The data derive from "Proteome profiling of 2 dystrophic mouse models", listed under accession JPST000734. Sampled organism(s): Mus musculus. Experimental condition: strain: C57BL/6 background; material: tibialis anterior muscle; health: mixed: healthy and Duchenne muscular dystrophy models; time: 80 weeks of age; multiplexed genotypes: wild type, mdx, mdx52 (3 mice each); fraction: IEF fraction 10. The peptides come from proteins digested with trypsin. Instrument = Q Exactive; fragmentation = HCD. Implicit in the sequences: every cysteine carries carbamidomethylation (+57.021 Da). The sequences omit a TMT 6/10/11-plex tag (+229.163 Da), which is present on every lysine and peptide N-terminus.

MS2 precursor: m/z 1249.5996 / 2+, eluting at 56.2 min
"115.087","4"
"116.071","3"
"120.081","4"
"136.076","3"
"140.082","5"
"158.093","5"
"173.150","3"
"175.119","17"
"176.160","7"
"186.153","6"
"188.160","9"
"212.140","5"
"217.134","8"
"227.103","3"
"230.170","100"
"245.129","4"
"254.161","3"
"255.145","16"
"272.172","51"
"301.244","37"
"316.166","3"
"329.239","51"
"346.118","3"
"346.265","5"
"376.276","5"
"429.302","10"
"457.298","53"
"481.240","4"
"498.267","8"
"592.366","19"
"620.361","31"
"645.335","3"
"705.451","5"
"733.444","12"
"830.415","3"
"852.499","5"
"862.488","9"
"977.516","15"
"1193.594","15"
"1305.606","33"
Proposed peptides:
- VQYLEDTDPFACANFPEPR: 99%
Elemental formula: C109[13C]4H165N26[15N]O35S | Precursor error: +2.4 ppm | Explained intensity: 90% | Backbone bonds with an ion: 12 of 18 | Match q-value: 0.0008 | Species: Mus musculus | Measured neutral mass: 2497.185 Da | Stretches of unproven order: T7-D8, P9-C12, A13-N14, P16-E17
Peak assignments:
175.12,y1
272.17,y2
498.27,y4
645.34,y5
830.42,y7
1305.61,y11
329.24,b1
457.30,b2
620.36,b3
733.44,b4
862.49,b5
977.52,b6
1193.59,b8
158.09,y1-NH3
254.16,y2-H2O
255.15,y2-NH3
481.24,y4-NH3
301.24,a1
429.30,a2
592.37,a3
705.45,a4
217.13,internal PF-CO
227.10,internal PE
245.13,internal PF
316.17,internal PFA
346.12,internal CAN
120.08,imm F
136.08,imm Y
230.17,cleaved tag